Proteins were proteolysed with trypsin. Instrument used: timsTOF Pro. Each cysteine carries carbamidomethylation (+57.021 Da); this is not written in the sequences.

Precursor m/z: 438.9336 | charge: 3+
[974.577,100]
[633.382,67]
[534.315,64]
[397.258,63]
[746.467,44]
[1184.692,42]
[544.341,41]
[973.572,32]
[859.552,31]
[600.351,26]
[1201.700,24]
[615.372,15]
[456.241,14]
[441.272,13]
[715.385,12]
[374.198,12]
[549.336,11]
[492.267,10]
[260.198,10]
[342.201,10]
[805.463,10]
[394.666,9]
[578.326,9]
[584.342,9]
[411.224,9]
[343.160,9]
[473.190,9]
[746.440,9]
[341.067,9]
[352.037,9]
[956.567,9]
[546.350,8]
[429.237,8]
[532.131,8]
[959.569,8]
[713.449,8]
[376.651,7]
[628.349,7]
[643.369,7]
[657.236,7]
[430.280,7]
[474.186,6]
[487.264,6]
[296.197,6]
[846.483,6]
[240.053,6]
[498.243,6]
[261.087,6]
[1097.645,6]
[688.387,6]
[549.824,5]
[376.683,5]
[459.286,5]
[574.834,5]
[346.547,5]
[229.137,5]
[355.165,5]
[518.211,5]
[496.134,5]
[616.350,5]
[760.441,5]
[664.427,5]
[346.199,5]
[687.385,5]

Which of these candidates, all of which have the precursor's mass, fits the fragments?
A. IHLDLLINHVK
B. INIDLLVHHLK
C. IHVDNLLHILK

B

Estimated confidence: firm, 99%
Fragment assignments:
260.198  y2
342.201  int. IDL
343.160  int. NID
397.258  y3
430.280  y7^2
441.272  int. DLLV
456.241  b4
534.315  y4
544.341  y9^2
616.350  y5-17
633.382  y5
746.467  y6
859.552  y7
956.567  y8-18
974.577  y8
1184.692  y10-17
1201.700  y10